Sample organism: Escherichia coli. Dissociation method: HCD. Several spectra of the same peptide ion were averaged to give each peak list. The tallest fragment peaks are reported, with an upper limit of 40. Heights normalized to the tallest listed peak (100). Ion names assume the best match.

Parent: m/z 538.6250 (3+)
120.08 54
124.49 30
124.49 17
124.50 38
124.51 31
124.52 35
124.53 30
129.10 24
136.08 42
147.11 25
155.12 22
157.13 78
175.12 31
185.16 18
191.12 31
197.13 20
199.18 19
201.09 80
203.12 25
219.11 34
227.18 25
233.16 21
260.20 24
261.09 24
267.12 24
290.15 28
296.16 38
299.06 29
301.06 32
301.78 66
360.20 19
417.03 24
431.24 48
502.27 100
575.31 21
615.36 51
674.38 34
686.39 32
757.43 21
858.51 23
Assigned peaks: 157.13: a2; 175.12: y1; 360.20: y3; 431.24: y4; 502.27: y5; 615.36: y6; 686.39: y7; 757.43: y8
Suggested sequence: ALTGDALSQAAIAAANR [very likely]
Formula: C67H116N22O24 | Calculated monoisotopic mass: 1612.8533 Da | Cleavages seen: 7 of 16 | Source protein: Cytidine deaminase (cdd, P0ABF6) | Location: 185-201 | Organism: Escherichia coli | Order not shown by the fragments: A1-Q9, A15-N16